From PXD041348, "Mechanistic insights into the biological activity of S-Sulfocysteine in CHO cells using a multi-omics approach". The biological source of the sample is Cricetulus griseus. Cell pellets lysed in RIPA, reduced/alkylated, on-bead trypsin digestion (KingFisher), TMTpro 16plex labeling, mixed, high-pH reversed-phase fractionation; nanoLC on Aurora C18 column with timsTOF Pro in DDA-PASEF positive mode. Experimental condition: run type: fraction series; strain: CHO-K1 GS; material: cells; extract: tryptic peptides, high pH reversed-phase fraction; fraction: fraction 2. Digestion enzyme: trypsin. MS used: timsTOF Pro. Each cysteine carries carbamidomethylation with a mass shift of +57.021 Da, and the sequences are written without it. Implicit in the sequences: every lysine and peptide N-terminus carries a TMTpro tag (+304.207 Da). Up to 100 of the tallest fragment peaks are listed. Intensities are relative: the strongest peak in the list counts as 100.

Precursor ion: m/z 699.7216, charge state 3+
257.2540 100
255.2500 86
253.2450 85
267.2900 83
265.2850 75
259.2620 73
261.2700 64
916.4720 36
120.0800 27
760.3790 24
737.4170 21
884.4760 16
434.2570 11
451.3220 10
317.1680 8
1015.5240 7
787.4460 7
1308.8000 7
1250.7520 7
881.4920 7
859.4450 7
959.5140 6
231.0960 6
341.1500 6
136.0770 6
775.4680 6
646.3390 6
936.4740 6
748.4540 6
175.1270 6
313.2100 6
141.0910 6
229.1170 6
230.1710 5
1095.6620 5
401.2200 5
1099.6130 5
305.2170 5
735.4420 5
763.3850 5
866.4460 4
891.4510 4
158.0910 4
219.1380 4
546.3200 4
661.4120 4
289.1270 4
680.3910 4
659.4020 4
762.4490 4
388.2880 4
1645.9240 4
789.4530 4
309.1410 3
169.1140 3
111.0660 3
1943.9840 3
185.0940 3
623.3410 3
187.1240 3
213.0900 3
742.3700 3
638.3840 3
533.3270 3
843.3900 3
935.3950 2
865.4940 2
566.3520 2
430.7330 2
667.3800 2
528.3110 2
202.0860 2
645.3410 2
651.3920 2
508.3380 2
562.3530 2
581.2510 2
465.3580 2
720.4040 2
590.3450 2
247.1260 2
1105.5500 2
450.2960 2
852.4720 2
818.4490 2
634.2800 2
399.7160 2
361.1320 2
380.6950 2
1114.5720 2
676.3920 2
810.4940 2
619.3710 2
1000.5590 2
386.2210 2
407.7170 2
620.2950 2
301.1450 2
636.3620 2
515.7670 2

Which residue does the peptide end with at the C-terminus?
K = lysine.

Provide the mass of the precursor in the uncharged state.
The m/z less the proton mass (1.00728), all multiplied by 3, is 2096.143 Da.

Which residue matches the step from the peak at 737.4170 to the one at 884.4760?
The two peaks differ by 147.0590; this matches phenylalanine (F), residue mass 147.0684.

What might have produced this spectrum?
{"EPDNVGVVVFGNDK": "99%"}

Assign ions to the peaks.
mz,ion
120.0800,immonium F
305.2170,tag ion
434.2570,b1
451.3220,y1
566.3520,y2
646.3390,b3
680.3910,y3
737.4170,y4
742.3700,b4-18
760.3790,b4
859.4450,b5
884.4760,y5
916.4720,b6
1015.5240,b7